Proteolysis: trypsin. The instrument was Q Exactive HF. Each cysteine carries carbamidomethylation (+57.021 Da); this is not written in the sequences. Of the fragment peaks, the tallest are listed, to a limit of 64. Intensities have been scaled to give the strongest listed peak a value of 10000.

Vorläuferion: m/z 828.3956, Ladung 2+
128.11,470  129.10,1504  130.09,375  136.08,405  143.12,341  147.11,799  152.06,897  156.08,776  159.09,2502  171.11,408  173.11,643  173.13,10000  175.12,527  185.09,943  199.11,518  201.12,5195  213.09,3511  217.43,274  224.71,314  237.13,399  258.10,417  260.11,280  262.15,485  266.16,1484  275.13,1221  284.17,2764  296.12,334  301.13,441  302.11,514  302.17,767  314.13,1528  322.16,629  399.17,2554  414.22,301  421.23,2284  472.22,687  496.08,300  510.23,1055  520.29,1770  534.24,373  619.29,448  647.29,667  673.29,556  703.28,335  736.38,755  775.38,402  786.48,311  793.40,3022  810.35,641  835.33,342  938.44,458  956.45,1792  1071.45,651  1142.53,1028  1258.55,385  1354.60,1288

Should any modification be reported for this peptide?
No reportable modification.

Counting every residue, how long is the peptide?
Peptide length = 14 residues.

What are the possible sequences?
1) SITPDWYGTDVHHK (99%)

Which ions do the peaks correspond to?
y1 at 147.11 | y2 at 284.17 | y3 at 421.23 | y4 at 520.29 | y6 at 736.38 | y7 at 793.40 | y8 at 956.45 | y9 at 1142.53 | y11 at 1354.60 | b2 at 201.12 | b3 at 302.17 | y1-H2O at 129.10 | y1-NH3 at 130.09 | y2-H2O at 266.16 | y7-H2O at 775.38 | y8-H2O at 938.44 | a2 at 173.13 | internal TP-CO at 171.11 | internal PD-CO at 185.09 | internal TP at 199.11 | internal PD at 213.09 | internal VH at 237.13 | internal HH at 275.13 | internal TPD-H2O at 296.12 | internal DW at 302.11 | internal TPD at 314.13 | internal PDW at 399.17 | immonium Y at 136.08 | immonium W at 159.09

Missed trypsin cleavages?
There are none.

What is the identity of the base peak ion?
The ion a2 accounts for m/z 173.13: the first 2 residues (SI), charge 1+, minus CO.

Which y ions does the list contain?
y1, y2, y3, y4, y6, y7, y8, y9 and y11.

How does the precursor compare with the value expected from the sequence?
Since the calculated m/z is 828.3943, the error works out to +1.6 ppm.